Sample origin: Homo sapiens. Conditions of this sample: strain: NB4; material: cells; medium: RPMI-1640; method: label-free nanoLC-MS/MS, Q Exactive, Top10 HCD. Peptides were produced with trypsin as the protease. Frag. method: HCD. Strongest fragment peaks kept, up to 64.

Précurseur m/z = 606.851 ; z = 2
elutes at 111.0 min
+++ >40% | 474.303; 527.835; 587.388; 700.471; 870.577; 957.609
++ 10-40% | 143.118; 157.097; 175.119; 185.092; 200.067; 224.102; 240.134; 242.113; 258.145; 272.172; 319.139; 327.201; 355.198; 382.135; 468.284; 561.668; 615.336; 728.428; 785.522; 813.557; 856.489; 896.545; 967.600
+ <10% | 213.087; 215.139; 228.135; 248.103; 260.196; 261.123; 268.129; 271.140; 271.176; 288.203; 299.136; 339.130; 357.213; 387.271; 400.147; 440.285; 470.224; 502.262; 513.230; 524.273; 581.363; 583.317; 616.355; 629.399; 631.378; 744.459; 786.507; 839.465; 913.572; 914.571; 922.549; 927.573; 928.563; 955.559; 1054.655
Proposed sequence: (+43.01)-DPSGLLISVIR (99%)
Formula: C53H93N15O17 | Backbone bonds with an ion: 10 of 10 | Protein's organism: Homo sapiens | Neutral mass: 1211.687 Da | Order not shown by the fragments: none
Matched peaks:
mz,ion
175.119,y1
288.203,y2
387.271,y3
474.303,y4
587.388,y5
700.471,y6
813.557,y7
870.577,y8
957.609,y9
1054.655,y10
527.835,y10^2
400.147,b4
513.230,b5
271.176,y2-17
382.135,b4-18
157.097,internal PS-28
185.092,internal PS
224.102,internal PSG-18
240.134,internal SGL-18
242.113,internal PSG
258.145,internal SGL
355.198,internal PSGL
468.284,internal PSGLL
581.363,internal PSGLLI